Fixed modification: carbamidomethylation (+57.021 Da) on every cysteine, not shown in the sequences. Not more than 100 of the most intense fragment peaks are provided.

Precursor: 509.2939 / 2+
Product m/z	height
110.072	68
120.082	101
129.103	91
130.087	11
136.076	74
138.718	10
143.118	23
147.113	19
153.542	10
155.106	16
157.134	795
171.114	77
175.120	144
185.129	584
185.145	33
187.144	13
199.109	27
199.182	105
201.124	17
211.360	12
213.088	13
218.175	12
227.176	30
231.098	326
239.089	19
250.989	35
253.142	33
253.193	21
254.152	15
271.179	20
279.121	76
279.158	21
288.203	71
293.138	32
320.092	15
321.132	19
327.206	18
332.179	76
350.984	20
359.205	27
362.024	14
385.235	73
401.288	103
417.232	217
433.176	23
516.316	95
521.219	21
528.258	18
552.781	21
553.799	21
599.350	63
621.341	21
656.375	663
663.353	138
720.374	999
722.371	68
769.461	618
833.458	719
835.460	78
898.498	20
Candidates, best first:
1) ALLGM(+15.99)DLLR [99%]
Modifications: oxidation on M5
Calculated monoisotopic mass: 1016.5689 Da
Error: +4.3 ppm
Source protein: Secernin-2 (SCRN2, Q96FV2)
Interpreted peaks: 175.120 -> y1, 288.203 -> y2, 401.288 -> y3, 516.316 -> y4, 663.353 -> y5, 332.179 -> y5^2, 720.374 -> y6, 833.458 -> y7, 417.232 -> y7^2, 185.129 -> b2, 271.179 -> y2-NH3, 599.350 -> y5-CH4SO, 656.375 -> y6-CH4SO, 769.461 -> y7-CH4SO, 385.235 -> y7-CH4SO^2, 157.134 -> a2, 143.118 -> int. LG-CO, 171.114 -> int. LG, 199.182 -> int. LL-CO, 227.176 -> int. LL, 320.092 -> int. GM(+15.99)D, 433.176 -> int. LGM(+15.99)D

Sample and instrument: organism=Homo sapiens. Fragmentation was done with HCD.